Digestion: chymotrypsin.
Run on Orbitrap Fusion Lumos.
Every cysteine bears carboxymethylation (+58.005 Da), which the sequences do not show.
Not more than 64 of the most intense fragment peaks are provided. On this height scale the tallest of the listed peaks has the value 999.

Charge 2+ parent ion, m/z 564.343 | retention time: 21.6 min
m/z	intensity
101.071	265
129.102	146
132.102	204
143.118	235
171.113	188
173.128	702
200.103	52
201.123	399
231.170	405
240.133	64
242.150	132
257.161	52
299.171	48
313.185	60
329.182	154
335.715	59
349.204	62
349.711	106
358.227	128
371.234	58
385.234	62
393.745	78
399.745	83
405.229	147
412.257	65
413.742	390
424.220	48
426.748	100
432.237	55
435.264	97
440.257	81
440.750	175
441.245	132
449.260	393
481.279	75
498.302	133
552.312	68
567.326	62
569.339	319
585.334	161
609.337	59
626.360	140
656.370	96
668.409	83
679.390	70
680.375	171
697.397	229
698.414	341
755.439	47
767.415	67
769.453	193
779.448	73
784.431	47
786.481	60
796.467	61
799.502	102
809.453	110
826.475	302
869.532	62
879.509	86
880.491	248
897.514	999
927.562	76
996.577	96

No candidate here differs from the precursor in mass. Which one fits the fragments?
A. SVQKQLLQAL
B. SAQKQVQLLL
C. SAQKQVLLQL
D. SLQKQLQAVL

Best fit: D
Compare the matched b and y ions: 2 for A, 2 for B, 3 for C and 14 for D.

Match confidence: confident
Fragment ions: b8 897.514; a2 173.128; y2 231.170; b2 201.123; b8 2+ 449.260; b7 2+ 413.742; b6 698.414; b7 826.475; imm Q 101.071; b8-NH3 880.491; int AV-CO 143.118; y1 132.102; int AV 171.113; b8-NH3 2+ 440.750; b5 585.334; b3 329.182; b7-NH3 2+ 405.229; int LQKQ 498.302; int QLQA 441.245; int LQ 242.150; b7-NH3 809.453; b6 2+ 349.711; y7 799.502; b9 996.577; b8-H2O 879.509; y8 927.562; y4-H2O 412.257; b5-H2O 567.326; int LQA 313.185; int QA 200.103; int QK 257.161; int QAV 299.171